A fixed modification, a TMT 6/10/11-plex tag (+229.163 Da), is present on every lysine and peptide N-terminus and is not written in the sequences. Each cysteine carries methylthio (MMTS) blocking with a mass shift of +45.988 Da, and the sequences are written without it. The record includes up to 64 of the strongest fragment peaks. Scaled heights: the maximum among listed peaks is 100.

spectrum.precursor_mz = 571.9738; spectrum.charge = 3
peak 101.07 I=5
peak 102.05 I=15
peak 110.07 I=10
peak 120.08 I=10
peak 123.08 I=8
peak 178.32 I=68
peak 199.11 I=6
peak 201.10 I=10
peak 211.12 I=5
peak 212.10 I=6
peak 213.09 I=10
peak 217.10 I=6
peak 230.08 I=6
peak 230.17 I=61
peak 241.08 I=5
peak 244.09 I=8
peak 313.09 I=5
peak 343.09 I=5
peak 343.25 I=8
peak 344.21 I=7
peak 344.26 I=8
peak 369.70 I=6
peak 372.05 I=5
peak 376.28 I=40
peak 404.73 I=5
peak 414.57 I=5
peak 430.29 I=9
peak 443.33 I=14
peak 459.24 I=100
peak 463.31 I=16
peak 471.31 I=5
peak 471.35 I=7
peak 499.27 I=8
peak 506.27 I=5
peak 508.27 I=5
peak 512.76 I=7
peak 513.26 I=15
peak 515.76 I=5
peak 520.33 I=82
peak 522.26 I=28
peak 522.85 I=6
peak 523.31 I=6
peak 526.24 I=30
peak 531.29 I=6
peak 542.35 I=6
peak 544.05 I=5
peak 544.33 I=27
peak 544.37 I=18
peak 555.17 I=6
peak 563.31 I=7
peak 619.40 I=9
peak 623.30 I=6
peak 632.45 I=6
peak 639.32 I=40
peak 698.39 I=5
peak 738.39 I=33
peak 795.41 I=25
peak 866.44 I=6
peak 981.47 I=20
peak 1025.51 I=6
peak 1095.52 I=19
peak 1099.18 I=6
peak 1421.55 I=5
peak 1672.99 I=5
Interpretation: CFIVGADNVGSK (confident, 99%)
Modifications: only the fixed ones
Intensity explained: 42%
Bond coverage: 10 of 11
Protein match: Large ribosomal subunit protein uL10 (Rplp0, P14869)
Residues whose order the peaks leave open: C1-F2
Ions assigned:
peak 101.07 I=5 [n/a]
peak 102.05 I=15 [n/a]
peak 110.07 I=10 [n/a]
peak 120.08 I=10 [immonium F]
peak 123.08 I=8 [n/a]
peak 178.32 I=68 [n/a]
peak 199.11 I=6 [n/a]
peak 201.10 I=10 [n/a]
peak 211.12 I=5 [n/a]
peak 212.10 I=6 [n/a]
peak 213.09 I=10 [n/a]
peak 217.10 I=6 [n/a]
peak 230.08 I=6 [n/a]
peak 230.17 I=61 [whole tag]
peak 241.08 I=5 [n/a]
peak 244.09 I=8 [int GAD]
peak 313.09 I=5 [n/a]
peak 343.09 I=5 [n/a]
peak 343.25 I=8 [n/a]
peak 344.21 I=7 [n/a]
peak 344.26 I=8 [n/a]
peak 369.70 I=6 [n/a]
peak 372.05 I=5 [n/a]
peak 376.28 I=40 [y1]
peak 404.73 I=5 [n/a]
peak 414.57 I=5 [n/a]
peak 430.29 I=9 [n/a]
peak 443.33 I=14 [n/a]
peak 459.24 I=100 [n/a]
peak 463.31 I=16 [y2]
peak 471.31 I=5 [n/a]
peak 471.35 I=7 [n/a]
peak 499.27 I=8 [n/a]
peak 506.27 I=5 [n/a]
peak 508.27 I=5 [n/a]
peak 512.76 I=7 [n/a]
peak 513.26 I=15 [n/a]
peak 515.76 I=5 [n/a]
peak 520.33 I=82 [y3]
peak 522.26 I=28 [n/a]
peak 522.85 I=6 [n/a]
peak 523.31 I=6 [n/a]
peak 526.24 I=30 [b2]
peak 531.29 I=6 [n/a]
peak 542.35 I=6 [n/a]
peak 544.05 I=5 [n/a]
peak 544.33 I=27 [n/a]
peak 544.37 I=18 [n/a]
peak 555.17 I=6 [n/a]
peak 563.31 I=7 [n/a]
peak 619.40 I=9 [y4]
peak 623.30 I=6 [n/a]
peak 632.45 I=6 [n/a]
peak 639.32 I=40 [b3]
peak 698.39 I=5 [n/a]
peak 738.39 I=33 [b4]
peak 795.41 I=25 [b5]
peak 866.44 I=6 [b6]
peak 981.47 I=20 [b7]
peak 1025.51 I=6 [n/a]
peak 1095.52 I=19 [b8]
peak 1099.18 I=6 [n/a]
peak 1421.55 I=5 [n/a]
peak 1672.99 I=5 [n/a]

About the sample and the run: Species: Mus musculus. Conditions of this sample: strain: C57BL/6J; material: quadriceps muscle; extract: TiO2 phosphopeptide enrichment (acetyl-lysine flow-through); sex: female; mixed groups: young, aged, aged + Corylin, pooled reference. The proteins were cleaved with trypsin. Instrument used: Orbitrap Fusion Lumos.